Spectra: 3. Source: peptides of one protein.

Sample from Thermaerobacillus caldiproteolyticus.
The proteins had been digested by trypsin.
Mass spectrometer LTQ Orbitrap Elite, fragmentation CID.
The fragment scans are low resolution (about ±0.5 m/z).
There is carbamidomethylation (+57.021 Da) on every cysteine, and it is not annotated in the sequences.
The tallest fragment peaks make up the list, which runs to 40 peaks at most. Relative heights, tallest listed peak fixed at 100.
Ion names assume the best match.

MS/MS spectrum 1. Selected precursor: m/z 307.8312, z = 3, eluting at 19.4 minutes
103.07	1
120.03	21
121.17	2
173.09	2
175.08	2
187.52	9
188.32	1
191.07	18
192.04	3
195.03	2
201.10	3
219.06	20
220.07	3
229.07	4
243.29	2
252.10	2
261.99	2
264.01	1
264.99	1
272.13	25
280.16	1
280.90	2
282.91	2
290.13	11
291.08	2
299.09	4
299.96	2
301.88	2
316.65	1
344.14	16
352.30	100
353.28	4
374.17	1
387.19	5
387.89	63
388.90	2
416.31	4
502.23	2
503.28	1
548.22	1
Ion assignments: 175.08: y(1) +R, 187.52: y(3)(2+) +AK, 352.30: y(6)(2+) +AEE, 387.89: y(7)(2+) +A, 219.06: b(2) +FA, 290.13: b(3) +A, 272.13: b(3)-18, 191.07: a(2), 120.03: imm(F)
Best hit: FAAEEAKR
Match confidence: 0.99
Could also be: none close

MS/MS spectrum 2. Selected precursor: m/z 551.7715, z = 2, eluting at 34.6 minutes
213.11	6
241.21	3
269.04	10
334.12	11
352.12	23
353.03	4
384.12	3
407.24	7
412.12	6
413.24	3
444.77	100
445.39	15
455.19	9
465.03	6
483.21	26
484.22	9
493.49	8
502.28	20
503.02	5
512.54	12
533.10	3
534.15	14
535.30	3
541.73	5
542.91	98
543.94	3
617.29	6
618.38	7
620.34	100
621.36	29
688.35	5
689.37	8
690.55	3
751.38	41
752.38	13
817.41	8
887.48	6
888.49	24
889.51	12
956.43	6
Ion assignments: 620.34: y(6), 751.38: y(7) +M, 888.49: y(8) +H, 444.77: y(8)(2+), 502.28: y(9)(2+) +D, 352.12: b(3) +VDH, 483.21: b(4) +M, 956.43: b(9), 334.12: b(3)-18, 455.19: a(4), 542.91: precursor-18(2+), 353.03: b(3)+i, 484.22: b(4)+i, 621.36: y(6)+i, 752.38: y(7)+i, 889.51: y(8)+i
Best hit: VDHMPYGGVK
Match confidence: 0.99
Could also be: none close

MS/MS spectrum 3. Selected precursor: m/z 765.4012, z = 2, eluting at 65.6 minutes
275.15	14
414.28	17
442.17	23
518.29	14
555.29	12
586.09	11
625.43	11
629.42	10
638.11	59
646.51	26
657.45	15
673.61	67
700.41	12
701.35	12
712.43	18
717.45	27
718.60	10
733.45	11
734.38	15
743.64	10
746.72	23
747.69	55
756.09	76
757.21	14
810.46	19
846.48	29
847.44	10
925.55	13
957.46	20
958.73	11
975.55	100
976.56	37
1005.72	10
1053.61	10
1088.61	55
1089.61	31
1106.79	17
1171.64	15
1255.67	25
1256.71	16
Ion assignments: 275.15: y(3) +GAK, 518.29: y(5) +QD, 646.51: y(6) +K, 717.45: y(7) +A, 846.48: y(8) +E, 975.55: y(9) +E, 1088.61: y(10) +I, 638.11: y(11)(2+) +W, 673.61: y(12)(2+) +A, 442.17: b(4), 555.29: b(5) +I, 1255.67: b(11), 700.41: y(7)-17, 957.46: y(9)-18, 414.28: a(4), 756.09: precursor-18(2+), 718.60: y(7)+i, 847.44: y(8)+i, 976.56: y(9)+i, 1089.61: y(10)+i
Best hit: ALAWIEEAKQDGAK
Match confidence: 0.99
Could also be: none close

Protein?
Acyl-CoA reductase-like NAD-dependent aldehyde dehydrogenase (HNR31_002933, A0A7V9Z8R0).

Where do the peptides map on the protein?
FAAEEAKR (128-135), ALAWIEEAKQDGAK (352-365), VDHMPYGGVK (457-466).

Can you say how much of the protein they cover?
Sequence coverage: 32/494 residues, 6%.